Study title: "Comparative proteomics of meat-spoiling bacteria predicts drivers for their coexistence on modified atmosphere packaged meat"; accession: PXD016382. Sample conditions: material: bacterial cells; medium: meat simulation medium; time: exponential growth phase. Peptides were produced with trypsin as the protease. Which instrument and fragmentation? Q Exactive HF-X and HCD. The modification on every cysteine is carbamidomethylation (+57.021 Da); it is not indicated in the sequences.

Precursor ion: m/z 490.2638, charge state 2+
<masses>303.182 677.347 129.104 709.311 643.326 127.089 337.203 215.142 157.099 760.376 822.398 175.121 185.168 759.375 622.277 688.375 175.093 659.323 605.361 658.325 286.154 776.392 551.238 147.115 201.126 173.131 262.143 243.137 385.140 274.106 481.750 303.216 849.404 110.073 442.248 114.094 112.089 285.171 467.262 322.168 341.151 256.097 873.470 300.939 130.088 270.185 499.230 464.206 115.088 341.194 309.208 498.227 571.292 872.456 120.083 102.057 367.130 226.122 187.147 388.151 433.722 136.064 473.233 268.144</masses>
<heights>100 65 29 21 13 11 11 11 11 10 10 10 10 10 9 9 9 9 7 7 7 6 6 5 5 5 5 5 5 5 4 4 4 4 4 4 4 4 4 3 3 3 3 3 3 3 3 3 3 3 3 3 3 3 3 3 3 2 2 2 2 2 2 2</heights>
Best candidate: ITM(+15.99)AMIQR (prob. 0.70) or ITMAM(+15.99)IQR (prob. 0.15) or none of these (prob. 0.15)
Species: Carnobacterium maltaromaticum; Measured neutral mass: 978.513 Da
Peak identities for the leading candidate:
R-17 immonium	112.089
y(1)	175.121
a(2)	187.147
b(2)	215.142
y(2)-18	285.171
y(2)-17	286.154
y(2)	303.182
y(7)^2	433.722
parent-17^2	481.750
b(6)	677.347
y(7)-17	849.404